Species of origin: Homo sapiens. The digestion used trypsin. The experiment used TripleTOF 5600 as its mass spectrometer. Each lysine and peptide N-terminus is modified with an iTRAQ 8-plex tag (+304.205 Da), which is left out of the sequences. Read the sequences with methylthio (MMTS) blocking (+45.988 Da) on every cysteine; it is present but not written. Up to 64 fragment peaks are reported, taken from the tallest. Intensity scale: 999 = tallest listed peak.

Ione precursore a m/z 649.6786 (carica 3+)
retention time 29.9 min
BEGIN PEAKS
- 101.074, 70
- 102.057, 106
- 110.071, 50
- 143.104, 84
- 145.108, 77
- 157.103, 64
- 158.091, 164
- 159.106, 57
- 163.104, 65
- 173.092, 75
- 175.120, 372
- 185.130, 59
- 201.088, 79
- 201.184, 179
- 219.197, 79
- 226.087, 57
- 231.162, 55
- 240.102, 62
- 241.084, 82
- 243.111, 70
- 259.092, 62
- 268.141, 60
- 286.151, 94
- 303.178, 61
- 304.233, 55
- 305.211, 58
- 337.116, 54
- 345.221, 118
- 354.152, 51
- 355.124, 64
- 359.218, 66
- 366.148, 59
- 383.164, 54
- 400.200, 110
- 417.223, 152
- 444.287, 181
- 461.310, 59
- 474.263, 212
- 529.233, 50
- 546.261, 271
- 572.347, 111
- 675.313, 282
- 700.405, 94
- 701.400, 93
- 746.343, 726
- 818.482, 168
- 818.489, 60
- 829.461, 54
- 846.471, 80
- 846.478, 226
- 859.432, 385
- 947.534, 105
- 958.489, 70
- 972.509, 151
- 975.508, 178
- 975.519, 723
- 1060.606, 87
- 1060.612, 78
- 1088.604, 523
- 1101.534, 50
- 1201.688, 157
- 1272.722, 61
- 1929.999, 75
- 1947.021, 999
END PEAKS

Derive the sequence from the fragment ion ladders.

The uncharged mass of the precursor at m/z 649.6786 (3+) is 1946.014 Da.

y ladder (C-terminus first), start = water + proton (19.018):
y1 175.120: +156.102 = R
y2 303.178: +128.058 = Q
y3 417.223: +114.045 = N
y4 546.261: +129.038 = E
y5 675.313: +129.052 = E
y6 746.343: +71.030 = A
y7 859.432: +113.089 = L/I
y8 972.509: +113.077 = L/I
y9 1101.534: +129.025 = E
Whole peptide (MH+) minus the last y ion: 845.49 = a stretch that the mass alone does not identify

b series (read from the N-terminus; start 1.007, a proton):
b1 461.310: +460.303 = R with the terminal +304.21
b? 846.471: +385.161 = a stretch that the mass alone does not identify
b? 975.519: +129.048 = E
b? 1088.604: +113.085 = L/I
b? 1201.688: +113.084 = L/I
b? 1272.722: +71.034 = A

Result: R(385.161 Da)ELLAEENQR, incomplete where a mass is shown. Mass does not tell L from I, so L stands for either.

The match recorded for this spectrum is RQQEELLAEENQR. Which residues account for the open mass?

QQE accounts for the 385.161 gap (calc. 385.160).
Peptide mass: 1946.012 Da (calculated).

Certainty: 99%
Ion assignments:
1947.02  p
746.34  y6
975.52  b5
1088.60  b6
859.43  y7
175.12  y1
675.31  y5
546.26  y4
818.48  a4
158.09  y1-NH3
1201.69  b7
417.22  y3
972.51  y8
572.35  b2-NH3
400.20  y3-NH3
102.06  imm E
700.41  b3-NH3
286.15  y2-NH3
1060.61  a6
241.08  internal-EE-H2O
846.47  b4
201.09  internal-AE
173.09  internal-AE-CO
243.11  internal-NQ
958.49  b5-NH3
359.22  b3 2+
259.09  internal-EE
1272.72  b8
303.18  y2
185.13  internal-LA
461.31  b1
305.21  whole tag
231.16  b1 2+
829.46  b4-NH3
1101.53  y9
529.23  y4-NH3